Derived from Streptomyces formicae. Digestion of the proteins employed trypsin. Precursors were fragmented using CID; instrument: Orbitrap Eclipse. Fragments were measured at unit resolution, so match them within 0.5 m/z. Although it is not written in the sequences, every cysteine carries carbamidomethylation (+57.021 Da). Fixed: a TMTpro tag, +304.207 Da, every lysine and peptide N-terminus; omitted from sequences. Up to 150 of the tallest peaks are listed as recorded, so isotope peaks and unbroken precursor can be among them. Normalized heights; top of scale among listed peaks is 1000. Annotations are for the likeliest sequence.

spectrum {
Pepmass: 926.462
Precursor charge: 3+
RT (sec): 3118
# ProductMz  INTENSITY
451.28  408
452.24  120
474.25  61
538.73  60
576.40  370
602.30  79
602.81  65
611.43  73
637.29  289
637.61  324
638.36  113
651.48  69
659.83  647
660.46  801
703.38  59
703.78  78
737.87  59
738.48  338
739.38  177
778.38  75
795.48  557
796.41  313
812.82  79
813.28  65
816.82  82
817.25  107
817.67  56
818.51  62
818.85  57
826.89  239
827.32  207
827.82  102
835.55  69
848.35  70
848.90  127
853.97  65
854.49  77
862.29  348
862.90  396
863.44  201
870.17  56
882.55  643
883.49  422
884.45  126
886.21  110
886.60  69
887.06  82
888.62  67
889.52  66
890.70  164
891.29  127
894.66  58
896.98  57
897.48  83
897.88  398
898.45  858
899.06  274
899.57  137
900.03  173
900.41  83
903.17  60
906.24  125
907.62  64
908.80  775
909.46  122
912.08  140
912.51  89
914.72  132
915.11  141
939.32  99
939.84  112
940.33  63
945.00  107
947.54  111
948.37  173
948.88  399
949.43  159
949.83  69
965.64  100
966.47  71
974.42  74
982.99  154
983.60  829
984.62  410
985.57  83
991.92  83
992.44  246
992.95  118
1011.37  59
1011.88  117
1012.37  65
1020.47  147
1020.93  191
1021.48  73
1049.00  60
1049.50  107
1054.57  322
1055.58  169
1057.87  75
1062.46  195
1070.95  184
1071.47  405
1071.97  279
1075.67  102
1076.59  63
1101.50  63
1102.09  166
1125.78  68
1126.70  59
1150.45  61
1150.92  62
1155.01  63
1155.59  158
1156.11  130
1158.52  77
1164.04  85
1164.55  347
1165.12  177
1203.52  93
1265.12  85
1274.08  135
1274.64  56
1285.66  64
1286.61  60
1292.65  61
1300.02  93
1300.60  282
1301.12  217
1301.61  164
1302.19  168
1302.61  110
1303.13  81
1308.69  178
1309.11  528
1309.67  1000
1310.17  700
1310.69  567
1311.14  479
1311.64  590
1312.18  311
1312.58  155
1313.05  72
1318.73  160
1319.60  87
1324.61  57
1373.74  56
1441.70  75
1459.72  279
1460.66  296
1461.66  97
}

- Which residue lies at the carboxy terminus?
  Lysine, written K.

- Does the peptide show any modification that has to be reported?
  Negative.

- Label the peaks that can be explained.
  983.60	y6
659.83	b9 2+
882.55	y5
795.48	y4
883.49	y5 isotope
984.62	y6 isotope
451.28	y1
1071.47	b18 2+
948.88	b15 2+
897.88	b14 2+
862.90	b13 2+
576.40	b2
738.48	y3
637.61	y2
1054.57	y7
796.41	y4 isotope
1460.66	y11 isotope
1459.72	y11
826.89	b12 2+
739.38	y3 isotope
1055.58	y7 isotope
1318.73	b9
1020.47	b17 2+
452.24	y1 isotope
947.54	b6
1075.67	b7
965.64	y15 2+ or y6-H2O
1319.60	b9 isotope
1164.04	b19 2+
991.92	b16 2+
1441.70	y11-H2O
1125.78	y8
1285.66	y9
1076.59	b7 isotope
1101.50	y18 2+
1286.61	y9 isotope
1126.70	y8 isotope
703.38	b10 2+

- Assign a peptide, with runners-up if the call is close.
    RDGTNVQQDSSCAATSGTWK, high